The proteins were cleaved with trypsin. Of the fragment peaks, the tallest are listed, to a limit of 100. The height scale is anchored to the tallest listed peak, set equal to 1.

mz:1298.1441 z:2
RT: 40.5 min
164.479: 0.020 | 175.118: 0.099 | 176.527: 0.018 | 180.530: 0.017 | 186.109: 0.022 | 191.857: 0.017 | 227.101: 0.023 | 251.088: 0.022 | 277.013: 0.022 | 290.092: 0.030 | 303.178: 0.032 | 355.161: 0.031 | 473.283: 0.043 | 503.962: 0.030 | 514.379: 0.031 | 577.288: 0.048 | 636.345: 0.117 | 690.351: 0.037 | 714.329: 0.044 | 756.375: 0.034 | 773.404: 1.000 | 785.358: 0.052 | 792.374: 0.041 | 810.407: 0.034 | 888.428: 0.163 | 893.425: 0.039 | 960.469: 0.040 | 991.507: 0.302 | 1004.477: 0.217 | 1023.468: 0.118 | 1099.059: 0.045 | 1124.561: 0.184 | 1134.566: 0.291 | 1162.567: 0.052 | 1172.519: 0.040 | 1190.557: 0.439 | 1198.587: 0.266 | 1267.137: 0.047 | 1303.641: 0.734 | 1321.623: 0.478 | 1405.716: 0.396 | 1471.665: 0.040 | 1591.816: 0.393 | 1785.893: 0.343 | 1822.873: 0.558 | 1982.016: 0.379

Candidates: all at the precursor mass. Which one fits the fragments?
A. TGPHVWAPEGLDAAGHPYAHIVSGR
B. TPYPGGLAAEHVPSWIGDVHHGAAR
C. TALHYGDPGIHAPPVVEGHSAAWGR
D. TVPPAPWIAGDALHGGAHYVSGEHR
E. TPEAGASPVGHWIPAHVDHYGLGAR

E, which is TPEAGASPVGHWIPAHVDHYGLGAR. Counting the matched b and y ions gives 1 for A, 1 for B, 2 for C, 1 for D and 19 for E.

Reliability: 0.99
Ions assigned:
ion	m/z
y1	175.118
int. PE	227.101
y3	303.178
int. PEAG	355.161
y5	473.283
int. PVGHW	577.288
y6	636.345
y7-NH3	756.375
y7	773.404
b9-H2O	792.374
b9	810.407
y8	888.428
y18^2+	991.507
b11	1004.477
y21^2+	1099.059
y10	1124.561
y22^2+	1134.566
a12	1162.567
b12	1190.557
b13	1303.641
y13	1405.716
y14	1591.816
y16	1785.893
b18	1822.873
y18	1982.016